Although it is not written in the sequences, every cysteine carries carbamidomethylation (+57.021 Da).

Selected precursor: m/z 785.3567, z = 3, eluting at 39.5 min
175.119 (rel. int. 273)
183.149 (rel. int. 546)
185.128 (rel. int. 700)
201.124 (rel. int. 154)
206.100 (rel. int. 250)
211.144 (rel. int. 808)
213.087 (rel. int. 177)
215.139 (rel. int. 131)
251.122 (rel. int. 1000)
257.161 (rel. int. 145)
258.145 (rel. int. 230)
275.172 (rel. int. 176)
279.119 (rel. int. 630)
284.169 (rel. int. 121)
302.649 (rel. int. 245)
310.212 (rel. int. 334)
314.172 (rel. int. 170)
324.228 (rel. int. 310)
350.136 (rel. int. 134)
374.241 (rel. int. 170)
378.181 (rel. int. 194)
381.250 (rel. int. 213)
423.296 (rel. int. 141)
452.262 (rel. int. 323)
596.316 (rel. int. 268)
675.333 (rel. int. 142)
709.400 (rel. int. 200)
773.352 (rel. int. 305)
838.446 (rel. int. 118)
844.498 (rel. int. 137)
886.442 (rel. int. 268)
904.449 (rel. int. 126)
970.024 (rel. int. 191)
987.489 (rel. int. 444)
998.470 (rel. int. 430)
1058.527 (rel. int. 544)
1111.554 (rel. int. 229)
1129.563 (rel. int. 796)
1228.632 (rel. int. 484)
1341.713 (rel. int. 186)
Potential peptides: {"MFVYDAASGDWICELGSPAHK": 0.90}
Modified residues: only the fixed ones | Formula: C105H152N26O32S2 | Theoretical neutral mass: 2353.0507 Da | Share of listed intensity explained: 31% | Bond coverage: 9 of 20 | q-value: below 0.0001 | Protein match: Actin interacting protein 1 (EmuJ_000994400, A0A068YBR6) | Protein positions: 212-232 | Protein's organism: Echinococcus multilocularis | Observed mass: 2353.048 Da | Residues whose order the peaks leave open: M1-F2, Y4-W11, G16-S17, P18-A19, H20-K21
Ion assignments: 251.12 a(2), 258.15 internal LGS, 279.12 b(2), 284.17 y(2), 350.14 internal YDA, 378.18 b(3), 452.26 y(4), 596.32 y(6), 709.40 y(7), 838.45 y(8), 998.47 y(9), 1111.55 y(10)

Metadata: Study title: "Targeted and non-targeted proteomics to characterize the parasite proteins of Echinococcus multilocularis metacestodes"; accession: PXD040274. Derived from Echinococcus multilocularis. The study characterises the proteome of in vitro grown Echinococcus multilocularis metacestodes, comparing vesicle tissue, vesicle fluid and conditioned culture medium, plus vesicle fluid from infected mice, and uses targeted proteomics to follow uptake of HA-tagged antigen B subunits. Digestion was done with trypsin. The fragmentation method was HCD.